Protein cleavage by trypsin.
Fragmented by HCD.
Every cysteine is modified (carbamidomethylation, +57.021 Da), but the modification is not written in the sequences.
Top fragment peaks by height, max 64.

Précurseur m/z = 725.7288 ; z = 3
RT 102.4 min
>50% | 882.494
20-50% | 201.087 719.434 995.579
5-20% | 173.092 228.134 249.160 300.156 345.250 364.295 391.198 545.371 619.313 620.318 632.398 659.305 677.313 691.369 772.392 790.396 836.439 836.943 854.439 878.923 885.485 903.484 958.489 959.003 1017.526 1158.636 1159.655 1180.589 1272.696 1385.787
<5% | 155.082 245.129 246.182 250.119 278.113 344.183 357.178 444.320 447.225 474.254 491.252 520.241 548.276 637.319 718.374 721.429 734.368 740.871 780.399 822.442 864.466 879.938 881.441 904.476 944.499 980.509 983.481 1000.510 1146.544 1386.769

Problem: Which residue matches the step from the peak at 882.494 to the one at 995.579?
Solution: The gap amounts to 113.085; the matching residue is leucine or isoleucine (L/I) at residue mass 113.084.

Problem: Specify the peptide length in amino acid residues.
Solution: It has 19 residues.

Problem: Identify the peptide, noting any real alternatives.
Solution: AEVFTEILNYIYSSTVVVK [99%]

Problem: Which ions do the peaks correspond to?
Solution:
ion	m/z
y2	246.182
y3	345.250
y4	444.320
y5	545.371
y6	632.398
y7	719.434
y8	882.494
y9	995.579
y10	1158.636
y11	1272.696
b2	201.087
b3	300.156
b4	447.225
b5	548.276
b6	677.313
b7	790.396
b8	903.484
b9	1017.526
b10	1180.589
b6-H2O	659.305
b7-H2O	772.392
b9-NH3	1000.510
a2	173.092
LN internal	228.134
NY-CO internal	250.119
NY internal	278.113
TEI internal	344.183
LNY internal	391.198
FTEI internal	491.252

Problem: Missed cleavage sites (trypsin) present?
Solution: Count: 0.

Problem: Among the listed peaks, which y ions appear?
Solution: y2, y3, y4, y5, y6, y7, y8, y9, y10 and y11.